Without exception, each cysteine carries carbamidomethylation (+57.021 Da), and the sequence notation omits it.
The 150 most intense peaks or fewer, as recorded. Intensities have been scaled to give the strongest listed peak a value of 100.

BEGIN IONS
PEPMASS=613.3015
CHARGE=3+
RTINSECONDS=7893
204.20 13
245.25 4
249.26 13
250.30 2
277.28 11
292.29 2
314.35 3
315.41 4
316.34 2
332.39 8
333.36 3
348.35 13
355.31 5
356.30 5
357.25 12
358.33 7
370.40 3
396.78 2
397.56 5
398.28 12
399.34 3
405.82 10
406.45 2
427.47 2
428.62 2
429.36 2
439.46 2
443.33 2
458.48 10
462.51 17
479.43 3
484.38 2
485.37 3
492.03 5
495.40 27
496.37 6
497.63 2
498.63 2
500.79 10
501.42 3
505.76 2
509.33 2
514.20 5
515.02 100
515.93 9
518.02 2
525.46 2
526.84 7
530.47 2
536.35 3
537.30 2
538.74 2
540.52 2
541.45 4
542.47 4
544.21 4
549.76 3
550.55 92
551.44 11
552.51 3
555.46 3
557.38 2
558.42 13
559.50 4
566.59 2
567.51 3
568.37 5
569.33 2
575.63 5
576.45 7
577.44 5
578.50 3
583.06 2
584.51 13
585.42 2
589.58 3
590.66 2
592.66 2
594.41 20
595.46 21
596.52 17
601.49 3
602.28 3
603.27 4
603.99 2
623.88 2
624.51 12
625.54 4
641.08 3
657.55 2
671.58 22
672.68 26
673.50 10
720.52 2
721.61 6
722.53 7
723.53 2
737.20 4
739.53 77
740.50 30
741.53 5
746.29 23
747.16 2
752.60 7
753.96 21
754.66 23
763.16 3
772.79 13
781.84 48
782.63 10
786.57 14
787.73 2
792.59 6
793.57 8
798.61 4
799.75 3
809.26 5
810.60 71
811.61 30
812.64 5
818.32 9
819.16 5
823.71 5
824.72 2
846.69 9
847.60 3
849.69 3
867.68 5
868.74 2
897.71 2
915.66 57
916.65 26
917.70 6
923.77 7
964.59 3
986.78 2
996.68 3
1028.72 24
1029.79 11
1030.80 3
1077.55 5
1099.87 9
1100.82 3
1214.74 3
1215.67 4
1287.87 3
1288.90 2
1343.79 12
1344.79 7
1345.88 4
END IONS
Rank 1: SKDYGSGN(+0.98)VGSQVKDPAK, probability 45% or SKDYGSGNVGSQ(+0.98)VKDPAK, probability 20% or none of these, probability 35%
Assignments (first sequence):
ion	m/z
y3+	315.41
y5+	558.42
y6+	657.55
y10+	1028.72
y10++	515.02
y13+	1287.87
y15++	754.66
y17+++	584.51
b7++	348.35
b8+	810.60
b8++	405.82
b17++	846.69
y5+ 13C	559.50
b8+ 13C	811.61
y10+ 13C	1029.79
y13+ 13C	1288.90

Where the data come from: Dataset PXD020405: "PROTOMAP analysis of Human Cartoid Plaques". organism=Homo sapiens. The study compares the proteome of ruptured (ulcerated) regions of human carotid atherosclerotic plaques with stable plaque tissue from the same specimens, using the PROTOMAP approach. Conditions of this sample: material: carotid atherosclerotic plaque tissue; clinical group: carotid atherosclerosis; method: SDS-PAGE in-gel tryptic digest, label-free LC-MS/MS; fraction: gel band 11. Enzyme: trypsin. Tandem mass spectra were obtained by CID. Fragment masses are of low resolution, good to about 0.5 m/z.